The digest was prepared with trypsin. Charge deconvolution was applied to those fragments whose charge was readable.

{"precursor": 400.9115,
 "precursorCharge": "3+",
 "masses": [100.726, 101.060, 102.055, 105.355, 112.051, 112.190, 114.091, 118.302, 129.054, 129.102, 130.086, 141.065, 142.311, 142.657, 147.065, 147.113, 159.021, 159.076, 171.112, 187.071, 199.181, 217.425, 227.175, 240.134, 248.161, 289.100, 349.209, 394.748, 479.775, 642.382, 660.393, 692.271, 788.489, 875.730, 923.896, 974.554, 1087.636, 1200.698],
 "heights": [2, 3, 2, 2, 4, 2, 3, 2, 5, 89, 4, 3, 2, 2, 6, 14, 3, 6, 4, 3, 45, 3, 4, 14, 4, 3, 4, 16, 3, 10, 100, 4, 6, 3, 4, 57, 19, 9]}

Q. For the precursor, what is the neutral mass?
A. The value is 1199.713 Da, the product of (m/z − 1.00728) and 3.

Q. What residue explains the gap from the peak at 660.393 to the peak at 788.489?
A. Observed difference: 128.096. Matching residue: lysine (K). Residue mass: 128.095.

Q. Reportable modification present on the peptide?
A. Nope.

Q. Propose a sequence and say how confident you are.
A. LIGEKPTLTTK - 99%

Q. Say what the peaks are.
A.
147.113 → y1
248.161 → y2
349.209 → y3
660.393 → y6
788.489 → y7
394.748 → y7(2+)
974.554 → y9
1087.636 → y10
227.175 → b2
129.102 → y1-H2O
130.086 → y1-NH3
642.382 → y6-H2O
199.181 → a2
159.076 → int. GE-CO
171.112 → int. IG
187.071 → int. GE
102.055 → immonium E

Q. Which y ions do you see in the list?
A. y1, y2, y3, y6, y7, y9 and y10.

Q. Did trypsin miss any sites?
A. There are none.